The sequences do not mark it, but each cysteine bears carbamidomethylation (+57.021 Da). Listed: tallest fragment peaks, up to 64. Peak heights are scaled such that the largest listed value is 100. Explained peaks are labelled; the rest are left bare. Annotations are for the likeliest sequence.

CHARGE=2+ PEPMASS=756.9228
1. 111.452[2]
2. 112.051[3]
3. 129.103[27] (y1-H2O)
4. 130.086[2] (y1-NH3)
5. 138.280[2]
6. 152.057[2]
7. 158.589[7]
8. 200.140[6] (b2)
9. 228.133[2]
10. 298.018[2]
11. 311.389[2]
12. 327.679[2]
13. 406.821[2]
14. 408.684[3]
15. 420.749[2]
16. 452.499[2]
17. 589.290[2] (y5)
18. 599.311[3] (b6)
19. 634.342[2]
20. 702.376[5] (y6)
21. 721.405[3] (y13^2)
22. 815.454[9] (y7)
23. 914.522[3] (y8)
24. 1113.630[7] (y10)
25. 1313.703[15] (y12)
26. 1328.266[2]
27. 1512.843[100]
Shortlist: {"AKAEAQVIIEQANK": "99%"}
Molecular formula: C65H113N19O22
Precursor error: +0.2 ppm
Intensity explained: 37%
Protein: ATP synthase subunit b (atpF, P0ABA2)
Position in protein: 68-81
Protein's organism: Escherichia coli
Neutral mass: 1511.831 Da
Residues the ladder does not order: A3-E4, A5-Q6, E10-K14

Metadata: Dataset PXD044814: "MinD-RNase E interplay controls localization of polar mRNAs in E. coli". The origin of the sample is Escherichia coli. Experimental condition: strain: chi1488 (minicell-producing); material: minicells (cell poles); extract: anti-GFP pull-down of MS2-GFP-bound RNA, on-bead tryptic digest. Proteins were cut into peptides with trypsin. The peptides were measured on Q Exactive Plus. These are deconvoluted peaks, so an ion of higher charge, the precursor included, can appear at its 1+ m/z.